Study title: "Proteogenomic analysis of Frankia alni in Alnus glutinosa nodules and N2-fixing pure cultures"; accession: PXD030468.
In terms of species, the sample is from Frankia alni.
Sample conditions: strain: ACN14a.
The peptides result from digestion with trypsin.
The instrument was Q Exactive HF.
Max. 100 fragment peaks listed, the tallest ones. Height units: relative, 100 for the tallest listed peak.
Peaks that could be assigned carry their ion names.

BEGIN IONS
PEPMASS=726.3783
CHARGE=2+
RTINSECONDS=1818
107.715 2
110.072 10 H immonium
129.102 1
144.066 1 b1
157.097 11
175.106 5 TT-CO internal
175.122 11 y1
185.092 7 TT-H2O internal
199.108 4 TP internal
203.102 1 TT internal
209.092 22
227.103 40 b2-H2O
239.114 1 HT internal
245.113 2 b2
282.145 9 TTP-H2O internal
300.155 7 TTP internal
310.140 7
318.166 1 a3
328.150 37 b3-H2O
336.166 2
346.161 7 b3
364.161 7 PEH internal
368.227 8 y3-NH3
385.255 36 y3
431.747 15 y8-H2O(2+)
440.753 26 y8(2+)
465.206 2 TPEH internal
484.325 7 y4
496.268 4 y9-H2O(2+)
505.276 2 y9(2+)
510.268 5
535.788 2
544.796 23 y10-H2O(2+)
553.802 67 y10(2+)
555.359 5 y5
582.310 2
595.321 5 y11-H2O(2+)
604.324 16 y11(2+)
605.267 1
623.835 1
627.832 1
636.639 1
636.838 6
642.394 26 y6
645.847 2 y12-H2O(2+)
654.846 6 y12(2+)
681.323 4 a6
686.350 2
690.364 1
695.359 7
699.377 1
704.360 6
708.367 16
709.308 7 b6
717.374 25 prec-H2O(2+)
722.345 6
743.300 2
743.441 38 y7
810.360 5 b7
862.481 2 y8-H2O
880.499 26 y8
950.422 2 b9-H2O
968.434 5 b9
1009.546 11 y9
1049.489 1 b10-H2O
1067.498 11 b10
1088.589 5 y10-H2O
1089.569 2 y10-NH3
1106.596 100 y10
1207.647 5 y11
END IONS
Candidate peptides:
  (+42.01)-TTTPEHTSAVPLR, 99%
Modified residues: acetylation on the N-terminus | Chemical formula: C62H102N18O22 | Bonds covered: 11 of 12 | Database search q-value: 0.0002 | Neutral mass: 1450.742 Da | Order not shown by the fragments: P11-L12